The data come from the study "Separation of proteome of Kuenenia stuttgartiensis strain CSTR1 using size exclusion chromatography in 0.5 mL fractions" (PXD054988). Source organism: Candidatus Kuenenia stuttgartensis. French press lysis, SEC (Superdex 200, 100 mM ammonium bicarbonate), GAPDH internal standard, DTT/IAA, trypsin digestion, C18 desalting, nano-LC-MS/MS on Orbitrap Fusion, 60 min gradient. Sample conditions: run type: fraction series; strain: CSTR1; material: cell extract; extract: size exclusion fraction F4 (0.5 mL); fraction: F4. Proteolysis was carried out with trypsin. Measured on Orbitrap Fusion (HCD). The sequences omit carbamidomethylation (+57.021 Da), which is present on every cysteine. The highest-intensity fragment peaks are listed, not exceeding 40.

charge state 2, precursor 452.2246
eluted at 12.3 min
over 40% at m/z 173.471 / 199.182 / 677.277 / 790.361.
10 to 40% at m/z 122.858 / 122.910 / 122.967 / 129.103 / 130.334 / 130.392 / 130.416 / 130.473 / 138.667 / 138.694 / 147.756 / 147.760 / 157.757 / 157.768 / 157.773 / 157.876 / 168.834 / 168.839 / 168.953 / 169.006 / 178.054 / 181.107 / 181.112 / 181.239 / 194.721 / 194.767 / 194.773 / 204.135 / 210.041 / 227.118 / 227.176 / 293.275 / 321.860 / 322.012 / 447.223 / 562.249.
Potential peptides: {"IIDDNEGK": "99%"}
Elemental formula: C37H62N10O16; Theoretical neutral mass: 902.4345 Da; Precursor error: +0.1 ppm; Bonds covered: 5 of 7; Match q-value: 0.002; Protein's organism: Kuenenia stuttgartiensis; Observed mass: 902.435 Da; Peptide ends: one end was not made by the enzyme; Order not fixed by the main ion series: N5-E6, G7-K8
Ions assigned:
677.277 y6
199.182 a2
790.361 y7
204.135 y2
227.176 b2
447.223 y4
562.249 y5
129.103 y1-H2O